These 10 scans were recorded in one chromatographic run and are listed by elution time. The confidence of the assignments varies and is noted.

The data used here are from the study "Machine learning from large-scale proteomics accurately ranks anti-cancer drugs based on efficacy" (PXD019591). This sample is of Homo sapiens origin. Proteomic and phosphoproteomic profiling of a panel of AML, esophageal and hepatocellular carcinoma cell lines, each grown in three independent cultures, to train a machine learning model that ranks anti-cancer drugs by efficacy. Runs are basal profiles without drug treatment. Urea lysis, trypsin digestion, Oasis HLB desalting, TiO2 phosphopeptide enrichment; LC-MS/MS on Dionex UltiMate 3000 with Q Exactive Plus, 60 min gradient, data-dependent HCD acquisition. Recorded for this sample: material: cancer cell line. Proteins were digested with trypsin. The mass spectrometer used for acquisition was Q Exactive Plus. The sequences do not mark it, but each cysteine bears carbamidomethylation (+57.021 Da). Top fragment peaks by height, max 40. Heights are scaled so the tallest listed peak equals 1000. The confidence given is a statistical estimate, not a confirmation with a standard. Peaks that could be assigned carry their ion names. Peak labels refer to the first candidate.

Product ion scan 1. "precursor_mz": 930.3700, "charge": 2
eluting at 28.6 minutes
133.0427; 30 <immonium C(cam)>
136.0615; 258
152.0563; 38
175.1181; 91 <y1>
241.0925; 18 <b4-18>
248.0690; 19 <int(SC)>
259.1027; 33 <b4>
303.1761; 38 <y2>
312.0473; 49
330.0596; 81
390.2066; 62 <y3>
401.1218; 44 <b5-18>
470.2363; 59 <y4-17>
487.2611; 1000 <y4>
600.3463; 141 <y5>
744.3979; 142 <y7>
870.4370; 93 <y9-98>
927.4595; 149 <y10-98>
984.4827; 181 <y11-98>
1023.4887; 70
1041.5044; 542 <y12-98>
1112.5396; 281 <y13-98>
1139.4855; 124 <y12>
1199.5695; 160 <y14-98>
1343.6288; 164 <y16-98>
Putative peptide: GGGSCSGSAGGGGS[Phospho]GSLPSQR
Est. probability: 95%
Modified residues: phosphorylation on S14
Error: -0.6 ppm
Explained intensity: 87%
Species: Homo sapiens

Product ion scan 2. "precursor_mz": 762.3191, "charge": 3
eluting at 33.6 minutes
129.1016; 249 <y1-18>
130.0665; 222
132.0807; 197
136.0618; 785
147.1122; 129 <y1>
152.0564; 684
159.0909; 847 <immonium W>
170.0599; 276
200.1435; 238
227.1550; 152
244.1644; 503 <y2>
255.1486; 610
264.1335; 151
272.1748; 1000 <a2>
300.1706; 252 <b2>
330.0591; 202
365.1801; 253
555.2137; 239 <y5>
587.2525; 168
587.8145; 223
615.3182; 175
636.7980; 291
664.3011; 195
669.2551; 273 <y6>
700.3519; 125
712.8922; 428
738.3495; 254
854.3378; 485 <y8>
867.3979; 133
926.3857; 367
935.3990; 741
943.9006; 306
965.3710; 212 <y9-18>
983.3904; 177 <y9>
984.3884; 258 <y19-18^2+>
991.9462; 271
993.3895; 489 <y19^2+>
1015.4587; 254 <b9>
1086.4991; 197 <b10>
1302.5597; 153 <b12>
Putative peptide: WLNSGRGDEASEEGQNGSS[Phospho]PK
Est. probability: 75%
Other candidates: WLNSGRGDEASEEGQNGS[Phospho]SPK (confidence 15%)
Species: Homo sapiens

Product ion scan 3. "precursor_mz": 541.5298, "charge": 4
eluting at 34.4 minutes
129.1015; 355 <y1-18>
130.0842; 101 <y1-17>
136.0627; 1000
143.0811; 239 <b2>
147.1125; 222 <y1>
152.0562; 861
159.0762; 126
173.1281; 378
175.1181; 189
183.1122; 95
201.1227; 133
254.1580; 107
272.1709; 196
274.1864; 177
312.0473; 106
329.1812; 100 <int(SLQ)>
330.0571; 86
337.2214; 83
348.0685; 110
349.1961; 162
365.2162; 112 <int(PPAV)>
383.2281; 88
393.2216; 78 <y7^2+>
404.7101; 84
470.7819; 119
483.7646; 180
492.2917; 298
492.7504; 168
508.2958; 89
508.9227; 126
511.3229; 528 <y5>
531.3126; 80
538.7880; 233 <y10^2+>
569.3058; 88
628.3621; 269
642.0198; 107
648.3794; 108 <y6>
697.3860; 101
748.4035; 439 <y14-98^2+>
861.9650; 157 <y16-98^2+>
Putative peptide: AASLQVPRPS[Phospho]PGHHHPPAVK
Est. probability: 90%
Modified residues: phosphorylation on S10
Error: +0.1 ppm
Explained intensity: 32%
Species: Homo sapiens

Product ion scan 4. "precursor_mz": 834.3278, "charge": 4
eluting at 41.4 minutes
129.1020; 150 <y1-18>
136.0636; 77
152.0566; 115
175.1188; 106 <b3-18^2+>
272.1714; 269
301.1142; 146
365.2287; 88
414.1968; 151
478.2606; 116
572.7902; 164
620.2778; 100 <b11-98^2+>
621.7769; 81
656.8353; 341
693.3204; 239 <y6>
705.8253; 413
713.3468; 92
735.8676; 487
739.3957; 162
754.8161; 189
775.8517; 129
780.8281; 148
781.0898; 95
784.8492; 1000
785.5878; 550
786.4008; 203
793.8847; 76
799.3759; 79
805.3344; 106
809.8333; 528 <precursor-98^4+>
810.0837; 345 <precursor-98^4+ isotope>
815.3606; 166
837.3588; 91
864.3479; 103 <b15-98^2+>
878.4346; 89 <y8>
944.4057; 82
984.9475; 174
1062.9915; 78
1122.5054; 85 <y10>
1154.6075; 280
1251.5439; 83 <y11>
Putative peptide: RLPALS[Phospho]HS[Phospho]EGEEDEDEEEDEGKGWSSEK
Est. probability: 60%

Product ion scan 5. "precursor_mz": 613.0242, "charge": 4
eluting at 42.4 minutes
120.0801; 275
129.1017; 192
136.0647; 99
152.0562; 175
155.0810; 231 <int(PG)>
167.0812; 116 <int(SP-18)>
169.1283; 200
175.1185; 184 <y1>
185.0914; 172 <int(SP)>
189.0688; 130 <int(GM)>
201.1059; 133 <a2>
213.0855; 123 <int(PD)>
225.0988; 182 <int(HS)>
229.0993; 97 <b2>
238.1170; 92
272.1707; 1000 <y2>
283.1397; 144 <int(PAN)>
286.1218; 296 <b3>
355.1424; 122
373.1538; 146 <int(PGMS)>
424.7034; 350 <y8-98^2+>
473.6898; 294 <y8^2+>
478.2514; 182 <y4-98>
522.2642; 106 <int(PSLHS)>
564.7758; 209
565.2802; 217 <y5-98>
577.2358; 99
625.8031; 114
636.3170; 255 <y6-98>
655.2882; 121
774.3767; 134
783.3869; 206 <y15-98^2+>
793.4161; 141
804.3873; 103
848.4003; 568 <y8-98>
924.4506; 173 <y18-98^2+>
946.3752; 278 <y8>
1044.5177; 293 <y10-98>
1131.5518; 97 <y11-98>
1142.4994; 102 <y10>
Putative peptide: MPGMSPANPSLHSPVPDASHS[Phospho]PR
Est. probability: 95%
Modified residues: phosphorylation on S21
Error: -1.6 ppm
Explained intensity: 75%
Species: Homo sapiens

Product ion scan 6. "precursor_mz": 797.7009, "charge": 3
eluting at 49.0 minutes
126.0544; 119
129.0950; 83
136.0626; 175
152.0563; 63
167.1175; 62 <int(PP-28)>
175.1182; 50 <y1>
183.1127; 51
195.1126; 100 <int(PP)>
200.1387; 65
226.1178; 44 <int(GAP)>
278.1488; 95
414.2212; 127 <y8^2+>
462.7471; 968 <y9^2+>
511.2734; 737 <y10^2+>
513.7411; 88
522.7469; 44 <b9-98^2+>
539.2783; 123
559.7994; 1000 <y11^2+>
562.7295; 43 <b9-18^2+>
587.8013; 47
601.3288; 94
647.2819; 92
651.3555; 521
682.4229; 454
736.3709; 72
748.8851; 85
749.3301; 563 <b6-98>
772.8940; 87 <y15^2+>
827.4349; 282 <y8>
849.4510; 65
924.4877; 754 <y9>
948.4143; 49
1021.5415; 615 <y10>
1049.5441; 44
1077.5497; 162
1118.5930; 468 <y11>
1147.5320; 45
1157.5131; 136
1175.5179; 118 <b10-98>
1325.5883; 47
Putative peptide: T[Phospho]QSRLT[Phospho]PPTMPPPPTTQGAPR
Est. probability: 50%
Other candidates: TQS[Phospho]RLT[Phospho]PPTMPPPPTTQGAPR (confidence 20%); T[Phospho]QS[Phospho]RLTPPTMPPPPTTQGAPR (confidence 20%)
Species: Homo sapiens

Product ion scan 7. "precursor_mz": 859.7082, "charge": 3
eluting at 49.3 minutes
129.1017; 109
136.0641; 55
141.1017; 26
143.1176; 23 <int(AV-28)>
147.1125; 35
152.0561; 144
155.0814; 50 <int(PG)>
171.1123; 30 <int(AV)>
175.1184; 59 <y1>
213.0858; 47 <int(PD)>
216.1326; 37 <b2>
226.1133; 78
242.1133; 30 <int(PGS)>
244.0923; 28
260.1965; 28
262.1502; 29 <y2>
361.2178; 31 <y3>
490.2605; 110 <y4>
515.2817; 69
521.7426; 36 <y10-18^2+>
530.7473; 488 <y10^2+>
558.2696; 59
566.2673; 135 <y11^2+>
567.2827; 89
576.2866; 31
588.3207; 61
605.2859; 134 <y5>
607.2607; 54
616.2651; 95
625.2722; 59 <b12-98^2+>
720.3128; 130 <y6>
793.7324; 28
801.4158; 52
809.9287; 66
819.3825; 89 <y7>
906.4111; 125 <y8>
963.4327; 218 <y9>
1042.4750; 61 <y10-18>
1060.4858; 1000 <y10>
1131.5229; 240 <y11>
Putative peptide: SKS[Phospho]ISSS[Phospho]NPDLAVAPGSVDDEVSR
Est. probability: 25%
Other candidates: SKSIS[Phospho]SS[Phospho]NPDLAVAPGSVDDEVSR (confidence 20%); SKSISS[Phospho]S[Phospho]NPDLAVAPGSVDDEVSR (confidence 15%); SKS[Phospho]ISS[Phospho]SNPDLAVAPGSVDDEVSR (confidence 10%)

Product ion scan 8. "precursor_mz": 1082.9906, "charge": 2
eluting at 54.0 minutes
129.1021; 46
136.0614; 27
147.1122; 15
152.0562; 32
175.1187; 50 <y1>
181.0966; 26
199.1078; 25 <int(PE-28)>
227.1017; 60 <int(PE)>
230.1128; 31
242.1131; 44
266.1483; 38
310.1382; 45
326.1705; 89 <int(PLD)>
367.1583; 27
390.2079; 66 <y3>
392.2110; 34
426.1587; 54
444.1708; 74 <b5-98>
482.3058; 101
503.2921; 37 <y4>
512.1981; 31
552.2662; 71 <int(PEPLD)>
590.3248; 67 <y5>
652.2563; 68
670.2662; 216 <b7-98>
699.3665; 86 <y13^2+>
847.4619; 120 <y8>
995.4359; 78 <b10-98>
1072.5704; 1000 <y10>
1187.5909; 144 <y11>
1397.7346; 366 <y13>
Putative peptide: SDTGT[Phospho]PEPLDPQGSLSLSQR
Est. probability: 70%
Other candidates: S[Phospho]DTGTPEPLDPQGSLSLSQR (confidence 10%)
Species: Homo sapiens

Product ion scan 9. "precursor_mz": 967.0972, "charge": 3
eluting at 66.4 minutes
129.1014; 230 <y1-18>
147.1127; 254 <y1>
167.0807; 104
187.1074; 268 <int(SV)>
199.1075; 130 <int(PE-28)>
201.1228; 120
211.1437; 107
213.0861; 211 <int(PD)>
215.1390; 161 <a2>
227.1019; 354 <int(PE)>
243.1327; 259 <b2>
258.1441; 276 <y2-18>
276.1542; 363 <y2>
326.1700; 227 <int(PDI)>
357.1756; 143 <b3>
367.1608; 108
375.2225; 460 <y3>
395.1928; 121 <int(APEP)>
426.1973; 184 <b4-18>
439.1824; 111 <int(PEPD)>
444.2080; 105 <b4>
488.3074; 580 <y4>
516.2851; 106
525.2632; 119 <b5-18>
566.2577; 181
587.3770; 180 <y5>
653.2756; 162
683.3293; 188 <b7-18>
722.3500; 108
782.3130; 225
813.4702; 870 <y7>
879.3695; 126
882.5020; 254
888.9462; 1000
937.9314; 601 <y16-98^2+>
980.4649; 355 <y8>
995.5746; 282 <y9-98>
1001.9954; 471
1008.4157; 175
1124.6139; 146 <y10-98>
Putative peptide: LENSVSAPEPDIS[Phospho]EEELS[Phospho]PEVIVEK
Est. probability: 95%
Modified residues: phosphorylation on S13 and phosphorylation on S18
Error: -0.5 ppm
Explained intensity: 69%
Species: Homo sapiens

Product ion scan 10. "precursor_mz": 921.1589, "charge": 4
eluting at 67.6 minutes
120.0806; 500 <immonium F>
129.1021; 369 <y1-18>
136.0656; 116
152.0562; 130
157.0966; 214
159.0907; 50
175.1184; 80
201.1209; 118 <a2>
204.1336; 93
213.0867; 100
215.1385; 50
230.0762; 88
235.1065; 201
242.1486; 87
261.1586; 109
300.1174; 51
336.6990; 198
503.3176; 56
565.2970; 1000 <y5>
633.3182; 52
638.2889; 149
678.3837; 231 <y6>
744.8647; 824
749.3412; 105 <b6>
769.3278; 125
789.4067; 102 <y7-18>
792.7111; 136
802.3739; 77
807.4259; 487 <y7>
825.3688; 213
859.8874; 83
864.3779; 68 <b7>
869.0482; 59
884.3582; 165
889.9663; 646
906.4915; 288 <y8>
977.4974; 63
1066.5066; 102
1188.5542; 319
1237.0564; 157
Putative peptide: VEKDYNDLFDGDDMSNAGDFLNDNAVEIPSFSK
Est. probability: 60%